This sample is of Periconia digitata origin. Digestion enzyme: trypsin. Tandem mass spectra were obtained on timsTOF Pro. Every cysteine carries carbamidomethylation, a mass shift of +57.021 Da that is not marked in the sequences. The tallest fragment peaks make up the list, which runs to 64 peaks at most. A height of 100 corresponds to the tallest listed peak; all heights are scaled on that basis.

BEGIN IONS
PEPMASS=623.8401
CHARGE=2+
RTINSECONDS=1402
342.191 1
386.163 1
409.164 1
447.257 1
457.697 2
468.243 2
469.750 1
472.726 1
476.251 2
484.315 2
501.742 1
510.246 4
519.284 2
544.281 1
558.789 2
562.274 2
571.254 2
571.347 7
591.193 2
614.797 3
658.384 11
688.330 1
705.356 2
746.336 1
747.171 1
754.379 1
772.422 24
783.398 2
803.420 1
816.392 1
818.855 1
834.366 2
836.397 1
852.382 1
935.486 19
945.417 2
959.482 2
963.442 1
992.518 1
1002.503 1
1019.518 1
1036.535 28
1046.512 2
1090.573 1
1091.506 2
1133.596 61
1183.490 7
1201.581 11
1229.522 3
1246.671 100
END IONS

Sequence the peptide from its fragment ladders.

A neutral mass of 1245.666 Da follows from the precursor at m/z 623.8401 with charge 2+.

For the y series, read from the C-terminus and start from water plus a proton (19.018):
y? 484.315: +465.297 = an unread stretch
y? 571.347: +87.032 = S
y? 658.384: +87.037 = S
y? 772.422: +114.038 = N
y? 935.486: +163.064 = Y
y? 1036.535: +101.049 = T
y? 1133.596: +97.061 = P
Gap from the last y ion to MH+: 113.08 = L/I

From these steps alone: LPTYNSS{465.297}. Leu and Ile weigh the same, so both are written L.

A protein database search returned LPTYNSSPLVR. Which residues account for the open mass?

465.297 Da is PLVR, whose residues add up to 465.306.
Whole peptide: calculated 1245.672 Da, measured 1245.666.

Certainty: 0.99
Fragment matches:
386.163	internal-NSSP
468.243	y8++
484.315	y4+
510.246	y9-NH3++
558.789	y10-NH3++
571.347	y5+
658.384	y6+
746.336	b7-NH3+
772.422	y7+
935.486	y8+
1019.518	y9-NH3+
1036.535	y9+
1133.596	y10+
1246.671	p+